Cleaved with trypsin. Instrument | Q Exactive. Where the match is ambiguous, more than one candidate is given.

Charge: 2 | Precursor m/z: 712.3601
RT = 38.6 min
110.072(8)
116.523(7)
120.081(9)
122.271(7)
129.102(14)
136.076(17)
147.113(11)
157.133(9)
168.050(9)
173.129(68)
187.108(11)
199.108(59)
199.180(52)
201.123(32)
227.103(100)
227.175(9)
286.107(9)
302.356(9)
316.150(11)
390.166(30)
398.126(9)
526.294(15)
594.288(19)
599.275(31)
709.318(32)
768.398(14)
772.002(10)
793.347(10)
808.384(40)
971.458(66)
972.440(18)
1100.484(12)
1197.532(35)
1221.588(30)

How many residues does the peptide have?
The peptide has 12 residues.

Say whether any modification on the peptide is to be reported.
Yes, the peptide is modified: carbamidomethylation on C10.

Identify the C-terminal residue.
It is lysine (K).

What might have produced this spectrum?
- LLPEYVDSSC(+57.02)IK 0.99

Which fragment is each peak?
- y1-H2O, 129.102
- imm(Y), 136.076
- y1, 147.113
- a2, 199.180
- b2, 227.175
- PEY internal, 390.166
- y5, 594.288
- y10++, 599.275
- y6, 709.318
- y7, 808.384
- y8, 971.458
- y9, 1100.484
- y10, 1197.532

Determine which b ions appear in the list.
b2.

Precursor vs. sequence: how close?
The expected m/z is 712.3605, making the error -0.6 ppm.

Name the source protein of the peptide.
Aldehyde dehydrogenase (LOC_Os11g08300, Q53P72), residues 167 to 178; number of other genes with the same peptide: 2.

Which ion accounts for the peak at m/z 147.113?
That's y1 at m/z 147.113, in other words the last residue (K), charge 1+.